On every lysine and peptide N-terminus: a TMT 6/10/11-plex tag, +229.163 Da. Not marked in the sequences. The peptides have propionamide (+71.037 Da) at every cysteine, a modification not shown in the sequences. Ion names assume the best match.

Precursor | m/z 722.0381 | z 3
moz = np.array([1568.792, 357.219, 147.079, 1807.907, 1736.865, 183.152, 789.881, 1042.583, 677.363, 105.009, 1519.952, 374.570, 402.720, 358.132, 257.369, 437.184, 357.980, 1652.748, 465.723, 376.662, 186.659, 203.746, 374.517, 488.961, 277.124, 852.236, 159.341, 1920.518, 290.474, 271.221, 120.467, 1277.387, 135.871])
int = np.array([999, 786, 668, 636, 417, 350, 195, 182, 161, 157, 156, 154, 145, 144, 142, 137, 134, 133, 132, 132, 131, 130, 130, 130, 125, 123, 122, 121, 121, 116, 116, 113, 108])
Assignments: 147.079: y1+ | 357.219: y3+ | 1042.583: b6+ | 1568.792: b11+ | 1736.865: b13+ | 1807.907: b14+
Top candidate: WLNVHYHCSGAPAAPLQ, probability 90%
Error: +1.8 ppm
Matched intensity: 49%
Bond coverage: 5 of 16
Protein match: Calcium/calmodulin-dependent protein kinase type II subunit gamma (Camk2g, Q923T9)
Species: Mus musculus
Residues the ladder does not order: W1-Y6, H7-A11, P12-A13, P15-L16

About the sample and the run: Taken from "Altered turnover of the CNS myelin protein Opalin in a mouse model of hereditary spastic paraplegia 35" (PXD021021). The sample material stems from Mus musculus. Conditions of this sample: material: brain myelin; mixed conditions: wild type and FA2H knockout at 6, 13 and 17 months. The peptides come from proteins digested with trypsin. Spectra from LTQ Orbitrap Velos. Where isotope peaks gave a fragment's charge, it was converted to its singly charged m/z.